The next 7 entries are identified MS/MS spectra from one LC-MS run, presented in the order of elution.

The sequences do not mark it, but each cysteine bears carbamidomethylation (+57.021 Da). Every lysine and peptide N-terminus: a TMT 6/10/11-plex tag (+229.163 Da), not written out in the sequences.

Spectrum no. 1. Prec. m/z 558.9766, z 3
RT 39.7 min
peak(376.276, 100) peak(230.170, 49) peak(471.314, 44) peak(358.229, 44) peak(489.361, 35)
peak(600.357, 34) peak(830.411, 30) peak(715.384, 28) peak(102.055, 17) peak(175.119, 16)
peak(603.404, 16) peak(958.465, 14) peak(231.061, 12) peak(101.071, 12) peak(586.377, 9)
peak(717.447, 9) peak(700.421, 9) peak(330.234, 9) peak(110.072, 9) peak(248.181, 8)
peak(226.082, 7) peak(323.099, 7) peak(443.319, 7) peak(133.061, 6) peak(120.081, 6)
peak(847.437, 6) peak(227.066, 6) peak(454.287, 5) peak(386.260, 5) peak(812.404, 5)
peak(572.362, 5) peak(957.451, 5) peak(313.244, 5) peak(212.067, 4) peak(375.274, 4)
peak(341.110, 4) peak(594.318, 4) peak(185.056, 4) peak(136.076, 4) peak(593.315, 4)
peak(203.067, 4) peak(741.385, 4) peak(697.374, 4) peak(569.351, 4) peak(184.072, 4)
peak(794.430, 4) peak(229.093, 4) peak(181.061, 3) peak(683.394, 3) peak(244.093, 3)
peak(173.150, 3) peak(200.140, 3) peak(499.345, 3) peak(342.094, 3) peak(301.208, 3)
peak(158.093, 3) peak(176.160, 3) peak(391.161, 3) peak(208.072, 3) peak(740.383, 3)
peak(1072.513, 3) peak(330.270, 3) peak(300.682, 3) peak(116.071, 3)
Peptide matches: {"QLEDDQNNLK": "99%"}
Explained intensity: 75%
Bonds covered: 9 of 9
Matched peaks:
m/z 376.276: y1
m/z 489.361: y2
m/z 603.404: y3
m/z 717.447: y4
m/z 358.229: b1
m/z 471.314: b2
m/z 600.357: b3
m/z 715.384: b4
m/z 830.411: b5
m/z 958.465: b6
m/z 1072.513: b7
m/z 586.377: y3-NH3
m/z 700.421: y4-NH3
m/z 454.287: b2-NH3
m/z 697.374: b4-H2O
m/z 812.404: b5-H2O
m/z 330.234: a1
m/z 443.319: a2
m/z 572.362: a3
m/z 203.067: internal-DD-CO
m/z 229.093: internal-NN
m/z 231.061: internal-DD
m/z 244.093: internal-DQ
m/z 101.071: Q immonium
m/z 102.055: E immonium
m/z 230.170: tag ion

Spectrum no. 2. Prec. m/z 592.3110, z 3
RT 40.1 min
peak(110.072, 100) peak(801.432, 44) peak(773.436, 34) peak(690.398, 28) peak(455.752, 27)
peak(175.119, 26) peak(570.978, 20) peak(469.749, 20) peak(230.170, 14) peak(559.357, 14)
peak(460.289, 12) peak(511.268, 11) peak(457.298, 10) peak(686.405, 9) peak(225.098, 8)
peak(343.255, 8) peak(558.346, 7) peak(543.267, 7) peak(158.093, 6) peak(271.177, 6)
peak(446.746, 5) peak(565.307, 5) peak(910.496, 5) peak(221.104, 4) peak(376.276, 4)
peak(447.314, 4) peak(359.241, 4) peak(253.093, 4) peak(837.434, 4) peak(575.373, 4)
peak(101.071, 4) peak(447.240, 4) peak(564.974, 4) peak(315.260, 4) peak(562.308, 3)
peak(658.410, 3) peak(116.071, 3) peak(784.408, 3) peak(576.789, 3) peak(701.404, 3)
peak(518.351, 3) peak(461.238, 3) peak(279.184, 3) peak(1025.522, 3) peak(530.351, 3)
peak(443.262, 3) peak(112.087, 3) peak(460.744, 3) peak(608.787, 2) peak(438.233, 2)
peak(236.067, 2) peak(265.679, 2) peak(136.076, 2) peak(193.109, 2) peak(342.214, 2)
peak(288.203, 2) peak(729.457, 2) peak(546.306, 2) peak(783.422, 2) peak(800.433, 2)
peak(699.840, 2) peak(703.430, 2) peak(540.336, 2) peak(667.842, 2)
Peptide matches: {"LNTQDHM(+15.99)MVTALR": "99%"}
Explained intensity: 79%
Bonds covered: 12 of 12
Matched peaks:
m/z 175.119: y1
m/z 288.203: y2
m/z 359.241: y3
m/z 460.289: y4
m/z 559.357: y5
m/z 690.398: y6
m/z 837.434: y7
m/z 343.255: b1
m/z 457.298: b2
m/z 558.346: b3
m/z 686.405: b4
m/z 801.432: b5
m/z 469.749: b6^2
m/z 543.267: b7^2
m/z 608.787: b8^2
m/z 158.093: y1-NH3
m/z 271.177: y2-NH3
m/z 342.214: y3-NH3
m/z 443.262: y4-NH3
m/z 910.496: y8-CH4SO
m/z 1025.522: y9-CH4SO
m/z 540.336: b3-H2O
m/z 783.422: b5-H2O
m/z 784.408: b5-NH3
m/z 460.744: b6-H2O^2
m/z 461.238: b6-NH3^2
m/z 699.840: b10-H2O^2
m/z 315.260: a1
m/z 530.351: a3
m/z 658.410: a4
m/z 773.436: a5
m/z 570.978: prec-CH4SO^3
m/z 225.098: internal-DH-CO
m/z 253.093: internal-DH
m/z 101.071: Q immonium
m/z 110.072: H immonium
m/z 112.087: R-NH3 immonium
m/z 230.170: tag ion

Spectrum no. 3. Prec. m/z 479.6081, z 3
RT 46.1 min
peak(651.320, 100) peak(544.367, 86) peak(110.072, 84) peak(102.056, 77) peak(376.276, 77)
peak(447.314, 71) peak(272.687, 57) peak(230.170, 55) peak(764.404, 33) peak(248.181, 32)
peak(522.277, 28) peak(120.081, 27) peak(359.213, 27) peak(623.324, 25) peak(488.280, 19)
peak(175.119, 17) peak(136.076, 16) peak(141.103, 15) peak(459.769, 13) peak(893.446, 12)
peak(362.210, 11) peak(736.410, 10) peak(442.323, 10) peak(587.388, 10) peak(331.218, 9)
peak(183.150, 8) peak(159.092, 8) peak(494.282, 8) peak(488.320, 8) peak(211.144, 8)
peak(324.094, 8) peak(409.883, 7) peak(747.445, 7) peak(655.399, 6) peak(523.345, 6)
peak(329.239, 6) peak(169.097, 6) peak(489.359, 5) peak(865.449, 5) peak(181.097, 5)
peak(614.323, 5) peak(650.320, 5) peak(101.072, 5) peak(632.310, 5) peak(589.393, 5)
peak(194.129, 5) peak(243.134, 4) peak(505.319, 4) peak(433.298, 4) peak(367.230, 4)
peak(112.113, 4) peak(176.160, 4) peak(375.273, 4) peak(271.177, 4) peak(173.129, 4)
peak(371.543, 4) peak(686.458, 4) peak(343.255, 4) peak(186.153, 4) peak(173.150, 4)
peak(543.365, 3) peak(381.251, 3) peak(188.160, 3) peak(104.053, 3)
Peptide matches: {"EYELEPAK": "99%"}
Explained intensity: 65%
Bonds covered: 7 of 7
Matched peaks:
m/z 376.276: y1
m/z 447.314: y2
m/z 544.367: y3
m/z 272.687: y3^2
m/z 359.213: b1
m/z 522.277: b2
m/z 651.320: b3
m/z 764.404: b4
m/z 893.446: b5
m/z 655.399: y4-H2O
m/z 331.218: a1
m/z 494.282: a2
m/z 623.324: a3
m/z 736.410: a4
m/z 865.449: a5
m/z 141.103: internal-PA-CO
m/z 169.097: internal-PA
m/z 243.134: internal-EL
m/z 102.056: E immonium
m/z 136.076: Y immonium
m/z 230.170: tag ion

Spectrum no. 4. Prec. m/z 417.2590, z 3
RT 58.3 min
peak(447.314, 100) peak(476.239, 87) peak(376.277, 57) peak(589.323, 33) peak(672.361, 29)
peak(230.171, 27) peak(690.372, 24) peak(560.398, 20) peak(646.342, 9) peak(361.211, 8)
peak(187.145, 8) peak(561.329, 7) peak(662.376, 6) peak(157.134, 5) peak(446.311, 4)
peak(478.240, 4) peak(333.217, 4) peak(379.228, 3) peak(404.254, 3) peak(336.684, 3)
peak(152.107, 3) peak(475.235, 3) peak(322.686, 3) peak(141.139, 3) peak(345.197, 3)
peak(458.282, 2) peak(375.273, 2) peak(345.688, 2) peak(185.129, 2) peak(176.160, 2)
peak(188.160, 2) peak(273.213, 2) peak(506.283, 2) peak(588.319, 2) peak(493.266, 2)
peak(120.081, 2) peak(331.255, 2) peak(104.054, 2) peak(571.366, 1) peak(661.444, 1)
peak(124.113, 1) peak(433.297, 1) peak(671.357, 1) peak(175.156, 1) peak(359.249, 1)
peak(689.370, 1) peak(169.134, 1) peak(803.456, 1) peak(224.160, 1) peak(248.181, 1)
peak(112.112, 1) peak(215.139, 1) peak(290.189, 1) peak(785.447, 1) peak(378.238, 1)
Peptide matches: {"MDLTLAK": "99%"}
Explained intensity: 85%
Bonds covered: 6 of 6
Matched peaks:
m/z 376.277: y1
m/z 447.314: y2
m/z 224.160: y2^2
m/z 560.398: y3
m/z 661.444: y4
m/z 361.211: b1
m/z 476.239: b2
m/z 589.323: b3
m/z 690.372: b4
m/z 803.456: b5
m/z 359.249: y1-NH3
m/z 672.361: b4-H2O
m/z 785.447: b5-H2O
m/z 333.217: a1
m/z 561.329: a3
m/z 662.376: a4
m/z 157.134: internal-LA-CO
m/z 185.129: internal-LA
m/z 187.145: internal-LT-CO
m/z 215.139: internal-LT
m/z 104.054: M immonium
m/z 230.171: tag ion

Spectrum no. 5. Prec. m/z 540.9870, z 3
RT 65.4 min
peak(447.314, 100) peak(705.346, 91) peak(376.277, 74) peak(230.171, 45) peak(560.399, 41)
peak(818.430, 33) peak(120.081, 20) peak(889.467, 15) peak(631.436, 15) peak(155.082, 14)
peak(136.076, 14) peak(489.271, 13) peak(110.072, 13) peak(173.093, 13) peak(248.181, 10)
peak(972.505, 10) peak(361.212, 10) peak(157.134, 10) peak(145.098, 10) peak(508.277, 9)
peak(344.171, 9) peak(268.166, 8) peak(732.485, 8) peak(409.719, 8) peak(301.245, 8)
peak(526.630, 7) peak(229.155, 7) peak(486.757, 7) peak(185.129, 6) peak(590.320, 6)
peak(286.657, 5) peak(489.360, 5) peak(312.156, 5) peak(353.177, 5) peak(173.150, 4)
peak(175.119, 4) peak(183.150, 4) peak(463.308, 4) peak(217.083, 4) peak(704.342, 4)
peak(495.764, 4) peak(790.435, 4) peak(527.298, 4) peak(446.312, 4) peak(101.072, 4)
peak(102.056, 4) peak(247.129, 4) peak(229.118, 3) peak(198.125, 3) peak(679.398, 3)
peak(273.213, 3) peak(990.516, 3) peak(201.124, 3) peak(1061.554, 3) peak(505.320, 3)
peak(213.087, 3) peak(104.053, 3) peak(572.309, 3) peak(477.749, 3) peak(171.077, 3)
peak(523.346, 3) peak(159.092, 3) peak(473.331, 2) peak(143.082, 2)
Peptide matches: {"MQTDLATALAK": "99%"}
Explained intensity: 72%
Bonds covered: 10 of 10
Matched peaks:
m/z 376.277: y1
m/z 447.314: y2
m/z 560.399: y3
m/z 631.436: y4
m/z 732.485: y5
m/z 361.212: b1
m/z 489.271: b2
m/z 590.320: b3
m/z 705.346: b4
m/z 818.430: b5
m/z 889.467: b6
m/z 990.516: b7
m/z 1061.554: b8
m/z 572.309: b3-H2O
m/z 972.505: b7-H2O
m/z 790.435: a5
m/z 145.098: internal-AT-CO
m/z 155.082: internal-AT-H2O
m/z 157.134: internal-LA-CO
m/z 173.093: internal-AT
m/z 185.129: internal-LA
m/z 201.124: internal-DL-CO
m/z 217.083: internal-TD
m/z 229.118: internal-DL
m/z 101.072: Q immonium
m/z 104.053: M immonium
m/z 230.171: tag ion

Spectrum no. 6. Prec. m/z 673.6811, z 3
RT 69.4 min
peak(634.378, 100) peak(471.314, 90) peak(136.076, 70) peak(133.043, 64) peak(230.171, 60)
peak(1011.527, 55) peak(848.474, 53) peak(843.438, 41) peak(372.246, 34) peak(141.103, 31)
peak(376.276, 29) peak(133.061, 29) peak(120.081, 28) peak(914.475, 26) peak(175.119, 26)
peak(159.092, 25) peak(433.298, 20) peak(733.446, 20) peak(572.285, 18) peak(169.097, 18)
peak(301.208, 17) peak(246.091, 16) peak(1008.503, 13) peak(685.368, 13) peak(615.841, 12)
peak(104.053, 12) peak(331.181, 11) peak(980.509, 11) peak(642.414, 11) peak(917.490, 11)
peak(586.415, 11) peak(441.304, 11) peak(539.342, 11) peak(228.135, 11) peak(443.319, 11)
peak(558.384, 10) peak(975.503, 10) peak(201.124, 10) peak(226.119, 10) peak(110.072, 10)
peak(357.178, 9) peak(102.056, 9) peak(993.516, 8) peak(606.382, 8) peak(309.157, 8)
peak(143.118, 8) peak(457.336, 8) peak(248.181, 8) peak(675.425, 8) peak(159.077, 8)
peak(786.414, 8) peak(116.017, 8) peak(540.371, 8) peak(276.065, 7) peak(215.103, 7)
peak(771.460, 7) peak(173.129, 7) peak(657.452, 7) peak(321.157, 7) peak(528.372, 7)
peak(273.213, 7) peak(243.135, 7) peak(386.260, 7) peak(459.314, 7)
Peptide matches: {"AAVYVDCPAGTLSFYR": "99%"}
Explained intensity: 71%
Bonds covered: 13 of 15
Matched peaks:
m/z 175.119: y1
m/z 572.285: y4
m/z 685.368: y5
m/z 786.414: y6
m/z 843.438: y7
m/z 914.475: y8
m/z 1011.527: y9
m/z 301.208: b1
m/z 372.246: b2
m/z 471.314: b3
m/z 634.378: b4
m/z 733.446: b5
m/z 848.474: b6
m/z 1008.503: b7
m/z 321.157: y2-NH3
m/z 993.516: y9-H2O
m/z 273.213: a1
m/z 443.319: a3
m/z 606.382: a4
m/z 980.509: a7
m/z 141.103: internal-PA-CO
m/z 159.077: internal-GT
m/z 169.097: internal-PA
m/z 173.129: internal-LS-CO
m/z 201.124: internal-LS
m/z 215.103: internal-VD
m/z 226.119: internal-PAG
m/z 276.065: internal-DC
m/z 120.081: F immonium
m/z 133.043: C(cam) immonium
m/z 136.076: Y immonium
m/z 230.171: tag ion

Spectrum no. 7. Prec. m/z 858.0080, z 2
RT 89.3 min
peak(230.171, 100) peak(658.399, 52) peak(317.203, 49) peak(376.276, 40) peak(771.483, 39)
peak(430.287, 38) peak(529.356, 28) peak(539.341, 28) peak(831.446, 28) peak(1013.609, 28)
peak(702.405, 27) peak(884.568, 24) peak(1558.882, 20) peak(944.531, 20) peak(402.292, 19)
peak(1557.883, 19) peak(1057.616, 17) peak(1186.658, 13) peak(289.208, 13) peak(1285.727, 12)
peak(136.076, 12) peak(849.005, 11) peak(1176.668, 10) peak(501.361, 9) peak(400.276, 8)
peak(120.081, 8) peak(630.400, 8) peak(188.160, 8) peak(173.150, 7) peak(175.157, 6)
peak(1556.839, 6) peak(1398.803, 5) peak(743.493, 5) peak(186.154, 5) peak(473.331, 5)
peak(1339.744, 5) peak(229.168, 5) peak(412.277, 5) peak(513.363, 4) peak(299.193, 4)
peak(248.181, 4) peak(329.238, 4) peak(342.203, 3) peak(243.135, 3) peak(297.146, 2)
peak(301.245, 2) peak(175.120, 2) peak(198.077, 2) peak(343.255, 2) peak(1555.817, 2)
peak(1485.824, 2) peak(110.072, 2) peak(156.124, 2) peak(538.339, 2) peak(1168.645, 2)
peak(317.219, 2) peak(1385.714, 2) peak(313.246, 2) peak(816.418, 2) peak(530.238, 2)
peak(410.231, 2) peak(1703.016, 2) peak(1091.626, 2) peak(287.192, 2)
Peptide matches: {"SIVELIEYYK": "99%"}
Explained intensity: 81%
Bonds covered: 9 of 9
Matched peaks:
m/z 376.276: y1
m/z 539.341: y2
m/z 702.405: y3
m/z 831.446: y4
m/z 944.531: y5
m/z 1057.616: y6
m/z 1186.658: y7
m/z 1285.727: y8
m/z 1398.803: y9
m/z 317.203: b1
m/z 430.287: b2
m/z 529.356: b3
m/z 658.399: b4
m/z 771.483: b5
m/z 884.568: b6
m/z 1013.609: b7
m/z 1176.668: b8
m/z 1339.744: b9
m/z 1168.645: y7-H2O
m/z 412.277: b2-H2O
m/z 289.208: a1
m/z 402.292: a2
m/z 501.361: a3
m/z 630.400: a4
m/z 743.493: a5
m/z 849.005: prec-H2O^2
m/z 243.135: internal-EL
m/z 342.203: internal-IVE
m/z 136.076: Y immonium
m/z 230.171: tag ion

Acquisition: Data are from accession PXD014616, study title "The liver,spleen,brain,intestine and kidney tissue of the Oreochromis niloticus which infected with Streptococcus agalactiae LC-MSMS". The specimen is from Oreochromis niloticus niloticus. Tissue lysis in urea/SDS, reduction, alkylation, trypsin digestion, TMT labelling, pooling, high-pH reversed-phase fractionation, then nanoLC C18 with Q Exactive MS/MS (m/z 350-1300). Proteins were digested with trypsin. MS instrument: Q Exactive | fragmentation: HCD.